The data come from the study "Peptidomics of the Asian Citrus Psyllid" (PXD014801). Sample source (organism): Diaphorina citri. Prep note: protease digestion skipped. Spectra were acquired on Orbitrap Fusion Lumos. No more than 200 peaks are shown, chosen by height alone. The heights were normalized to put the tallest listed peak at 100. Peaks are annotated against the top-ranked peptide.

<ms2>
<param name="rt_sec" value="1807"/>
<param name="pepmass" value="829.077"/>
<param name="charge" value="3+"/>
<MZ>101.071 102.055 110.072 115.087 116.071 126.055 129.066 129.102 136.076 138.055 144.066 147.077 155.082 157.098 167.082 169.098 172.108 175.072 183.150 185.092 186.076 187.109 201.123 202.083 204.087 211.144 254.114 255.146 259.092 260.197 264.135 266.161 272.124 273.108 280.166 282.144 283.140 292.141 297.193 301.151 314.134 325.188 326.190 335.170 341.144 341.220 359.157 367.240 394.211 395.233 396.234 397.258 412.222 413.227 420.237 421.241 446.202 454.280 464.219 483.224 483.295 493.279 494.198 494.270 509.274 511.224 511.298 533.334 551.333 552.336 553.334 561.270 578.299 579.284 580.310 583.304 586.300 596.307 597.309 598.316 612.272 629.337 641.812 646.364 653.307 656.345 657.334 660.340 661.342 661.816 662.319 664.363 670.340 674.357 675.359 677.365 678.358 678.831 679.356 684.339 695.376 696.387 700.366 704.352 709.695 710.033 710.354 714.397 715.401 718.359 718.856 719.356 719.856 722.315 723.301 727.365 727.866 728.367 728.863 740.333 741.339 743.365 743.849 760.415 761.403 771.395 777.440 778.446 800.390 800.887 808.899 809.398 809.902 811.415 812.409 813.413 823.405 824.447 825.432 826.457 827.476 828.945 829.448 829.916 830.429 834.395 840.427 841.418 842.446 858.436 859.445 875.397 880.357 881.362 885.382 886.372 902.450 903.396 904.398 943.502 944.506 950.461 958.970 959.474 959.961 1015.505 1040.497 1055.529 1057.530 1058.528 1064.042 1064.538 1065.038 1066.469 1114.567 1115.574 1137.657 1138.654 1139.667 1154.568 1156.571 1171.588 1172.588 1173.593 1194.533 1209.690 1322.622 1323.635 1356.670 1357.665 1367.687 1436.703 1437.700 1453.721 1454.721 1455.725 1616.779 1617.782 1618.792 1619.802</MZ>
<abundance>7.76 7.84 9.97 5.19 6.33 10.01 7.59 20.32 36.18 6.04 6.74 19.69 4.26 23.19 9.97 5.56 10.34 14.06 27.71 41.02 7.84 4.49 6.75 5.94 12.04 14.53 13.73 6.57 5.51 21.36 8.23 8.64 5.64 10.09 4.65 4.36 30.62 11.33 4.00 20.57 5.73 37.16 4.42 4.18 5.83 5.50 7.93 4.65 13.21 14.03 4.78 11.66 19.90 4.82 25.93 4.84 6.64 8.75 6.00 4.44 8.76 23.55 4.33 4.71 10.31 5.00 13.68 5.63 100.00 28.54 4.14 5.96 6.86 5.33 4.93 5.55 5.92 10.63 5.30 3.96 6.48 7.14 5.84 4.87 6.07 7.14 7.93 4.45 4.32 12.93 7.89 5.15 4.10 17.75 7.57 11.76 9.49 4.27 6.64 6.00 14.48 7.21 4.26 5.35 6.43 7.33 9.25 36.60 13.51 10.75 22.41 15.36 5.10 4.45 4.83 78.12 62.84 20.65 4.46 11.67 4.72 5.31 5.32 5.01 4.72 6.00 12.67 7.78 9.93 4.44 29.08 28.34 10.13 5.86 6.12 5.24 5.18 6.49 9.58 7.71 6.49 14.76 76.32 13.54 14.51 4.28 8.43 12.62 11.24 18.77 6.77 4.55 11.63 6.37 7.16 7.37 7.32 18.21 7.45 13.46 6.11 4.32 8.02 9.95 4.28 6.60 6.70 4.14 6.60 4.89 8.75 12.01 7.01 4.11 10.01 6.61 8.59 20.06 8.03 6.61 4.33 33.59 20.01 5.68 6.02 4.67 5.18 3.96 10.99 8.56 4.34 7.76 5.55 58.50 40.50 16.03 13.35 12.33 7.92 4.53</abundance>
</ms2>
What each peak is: 260.197 y2 +KI; 397.258 y3 +H; 454.280 y4 +G; 551.333 y5 +P; 714.397 y6 +Y; 842.446 y7 +Q; 943.502 y8 +T; 1114.567 y10 +GN; 1171.588 y11 +G; 586.300 y11++; 1356.670 y13 +GQ; 678.831 y13++; 1453.721 y14 +P; 727.365 y14++; 1616.779 y15 +Y; 808.899 y15++; 858.436 y16++ +V; 958.970 y18++ +NS; 1015.505 y19++ +I; 1064.042 y20++ +P; 175.072 b2 +SS; 272.124 b3 +P; 359.157 b4 +S; 825.432 y7-NH3; 1154.568 y11-NH3; 641.812 y12-NH3++; 1436.703 y14-NH3; 718.359 y14-H2O++; 718.856 y14-NH3++; 800.390 y15-NH3++; 950.461 y18-NH3++; 1055.529 y20-NH3++; 254.114 b3-H2O; 341.144 b4-H2O; 147.077 a2; 823.405 precursor-NH3+++; 155.082 int(PG); 157.098 int(SP-CO); 167.082 int(SP-H2O); 169.098 int(SV-H2O); 183.150 int(PI-CO); 185.092 int(SP); 187.109 int(SV); 202.083 int(NS); 211.144 int(PI); 264.135 int(PSP-H2O); 266.161 int(HK); 282.144 int(PSP); 283.140 int(PGQ); 292.141 int(PGH); 301.151 int(NSV); 325.188 int(PIN); 395.233 int(PSPI); 412.222 int(SPIN); 420.237 int(PGHK); 446.202 int(YPGQ); 464.219 int(NSVY); 509.274 int(PSPIN); 511.224 int(PGQGGN); 596.307 int(PSPINS); 674.357 int(PINSVY); 101.071 Imm-Q; 110.072 Imm-H; 136.076 Imm-Y; 326.190 int(PIN) isotope; 396.234 int(PSPI) isotope; 413.227 int(SPIN) isotope; 421.241 int(PGHK) isotope; 552.336 y5 isotope; 597.309 int(PSPINS) isotope; 598.316 int(PSPINS) 2nd isotope; 675.359 int(PINSVY) isotope; 715.401 y6 isotope; 719.356 y14-NH3++ isotope; 719.856 y14-NH3++ 2nd isotope; 727.866 y14++ isotope; 728.367 y14++ 2nd isotope; 728.863 y14++ 3rd isotope; 800.887 y15-NH3++ isotope; 809.398 y15++ isotope; 809.902 y15++ 2nd isotope; 944.506 y8 isotope; 959.474 y18++ isotope; 1064.538 y20++ isotope; 1065.038 y20++ 2nd isotope; 1115.574 y10 isotope; 1172.588 y11 isotope; 1173.593 y11 2nd isotope; 1357.665 y13 isotope; 1437.700 y14-NH3 isotope; 1454.721 y14 isotope; 1455.725 y14 2nd isotope; 1617.782 y15 isotope; 1618.792 y15 2nd isotope; 1619.802 y15 3rd isotope
Top hit: SSPSPINSVYPGQGGNTQYPGHKI [99%]
Calculated mass: 2484.2034 Da; Cleavages seen: 18 of 23; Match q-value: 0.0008; Protein's organism: Diaphorina citri; Residues the ladder does not order: N7-S8, G12-Q13, G15-N16, K23-I24